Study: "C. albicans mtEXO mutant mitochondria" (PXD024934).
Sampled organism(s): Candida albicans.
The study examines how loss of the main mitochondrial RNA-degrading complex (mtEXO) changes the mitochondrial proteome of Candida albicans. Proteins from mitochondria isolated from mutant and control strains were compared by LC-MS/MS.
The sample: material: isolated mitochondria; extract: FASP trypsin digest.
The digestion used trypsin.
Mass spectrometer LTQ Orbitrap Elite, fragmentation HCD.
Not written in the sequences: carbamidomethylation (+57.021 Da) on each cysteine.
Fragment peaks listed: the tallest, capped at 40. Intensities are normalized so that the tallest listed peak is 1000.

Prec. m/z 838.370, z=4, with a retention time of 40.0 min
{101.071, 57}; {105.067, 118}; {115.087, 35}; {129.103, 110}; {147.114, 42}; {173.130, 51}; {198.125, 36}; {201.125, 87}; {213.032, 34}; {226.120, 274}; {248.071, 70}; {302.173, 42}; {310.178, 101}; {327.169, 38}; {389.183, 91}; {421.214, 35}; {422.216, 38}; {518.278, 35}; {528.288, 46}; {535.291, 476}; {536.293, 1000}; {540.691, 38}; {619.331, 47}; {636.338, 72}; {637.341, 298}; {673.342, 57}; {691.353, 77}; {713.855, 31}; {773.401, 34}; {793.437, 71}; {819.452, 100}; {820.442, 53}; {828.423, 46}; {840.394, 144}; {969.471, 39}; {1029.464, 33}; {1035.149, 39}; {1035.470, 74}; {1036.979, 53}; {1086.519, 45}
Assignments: 147.11 [y1], 969.47 [y8], 713.86 [y12++], 1036.98 [y18++], 1086.52 [y19++], 1035.15 [y27+++], 248.07 [b2], 540.69 [b9++], 129.10 [y1-H2O], 101.07 [imm(Q)]
Proposed peptides:
1) SCCDDNAKEVVSDESIDKQNSPQHEETTK 90%
Share of listed intensity explained: 13%
Bond coverage: 7 of 28
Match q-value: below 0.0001
From protein: Copper transport protein CTR1 (CTR1, Q59NP1)
Taxon: Candida albicans
Precursor neutral mass: 3349.451 Da